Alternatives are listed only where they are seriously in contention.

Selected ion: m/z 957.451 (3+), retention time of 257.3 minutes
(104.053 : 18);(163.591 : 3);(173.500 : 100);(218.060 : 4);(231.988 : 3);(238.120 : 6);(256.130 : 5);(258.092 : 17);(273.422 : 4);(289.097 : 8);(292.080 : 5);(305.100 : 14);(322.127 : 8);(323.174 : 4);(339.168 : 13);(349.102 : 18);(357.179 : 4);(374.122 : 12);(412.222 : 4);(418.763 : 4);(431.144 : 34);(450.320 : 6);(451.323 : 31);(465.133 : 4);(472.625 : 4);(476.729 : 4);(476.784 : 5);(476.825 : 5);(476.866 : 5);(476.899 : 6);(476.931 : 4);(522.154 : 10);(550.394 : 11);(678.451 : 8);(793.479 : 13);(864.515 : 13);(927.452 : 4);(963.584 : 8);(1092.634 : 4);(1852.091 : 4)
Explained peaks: 451.323 [y(1)] | 550.394 [y(2)] | 678.451 [y(3)] | 793.479 [y(4)] | 864.515 [y(5)] | 963.584 [y(6)] | 1092.634 [y(7)] | 305.100 [b(2)] | 465.133 [b(3)] | 522.154 [b(4)] | 238.120 [int. APS-H2O] | 256.130 [int. APS] | 289.097 [int. C(+57.02)GA] | 339.168 [int. QEV-H2O] | 349.102 [int. MC(+57.02)G] | 357.179 [int. QEV] | 104.053 [immonium M]
ID: (+42.01)-MMC(+57.02)GAPSATMPATAETQEVADQVK(+304.21)
Confidence: 90%
Other possibilities: none
Modified residues: acetylation on the N-terminus, carbamidomethylation on C3 and a TMTpro tag on K24
Calculated monoisotopic mass: 2869.3291 Da
Bonds covered: 10 of 23
Protein: Cystatin-B (Cstb, Q62426)
Protein positions: 1-24
Measured neutral mass: 2869.331 Da
Residues the ladder does not order: M1-M2, A5-Q17

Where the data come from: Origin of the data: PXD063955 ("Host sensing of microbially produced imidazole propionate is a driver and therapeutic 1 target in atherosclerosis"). Sample source (organism): Mus musculus. The proteins had been digested by trypsin. Measured on Orbitrap Fusion (HCD).